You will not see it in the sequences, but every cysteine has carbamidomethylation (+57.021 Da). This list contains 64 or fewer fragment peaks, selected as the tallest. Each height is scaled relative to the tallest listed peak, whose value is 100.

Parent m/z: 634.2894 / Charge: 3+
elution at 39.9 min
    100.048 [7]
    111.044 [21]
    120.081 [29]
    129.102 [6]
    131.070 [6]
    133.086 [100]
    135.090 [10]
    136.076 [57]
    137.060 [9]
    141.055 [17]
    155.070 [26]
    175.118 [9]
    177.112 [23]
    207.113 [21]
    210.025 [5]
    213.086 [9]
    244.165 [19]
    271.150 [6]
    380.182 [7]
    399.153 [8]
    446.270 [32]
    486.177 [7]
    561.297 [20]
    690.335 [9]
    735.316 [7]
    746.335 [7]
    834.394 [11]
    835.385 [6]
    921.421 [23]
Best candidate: FSPDGELYASGSEDGTLR
Conf.: 90%
PTMs: none | Formula: C81H121N21O32 | Monoisotopic mass: 1899.8487 Da | Matched intensity: 45% | Backbone bonds with an ion: 7 of 17 | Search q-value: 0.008 | Protein match: Serine-threonine kinase receptor-associated protein (STRAP, Q9Y3F4) | Position in protein: 273-290 | Measured neutral mass: 1899.846 Da | Residues the ladder does not order: F1-L7, Y8-A9, G11-S12, G15-L17
Matched peaks:
  120.081 F immonium
  136.076 Y immonium
  175.118 y1
  207.113 a2
  213.086 int(PD)
  380.182 y7-H2O++
  446.270 y4
  561.297 y5
  690.335 y6
  746.335 b7
  834.394 y8
  921.421 y9

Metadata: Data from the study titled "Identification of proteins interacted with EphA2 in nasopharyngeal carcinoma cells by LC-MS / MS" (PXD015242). organism=Homo sapiens. Conditions of this sample: strain: 5-8F nasopharyngeal carcinoma cell line; material: cell lysate; health: nasopharyngeal carcinoma; extract: anti-EphA2 co-immunoprecipitate, SDS-PAGE in-gel tryptic digest. Digestion protease: trypsin. Instrument = Q Exactive; fragmentation = HCD.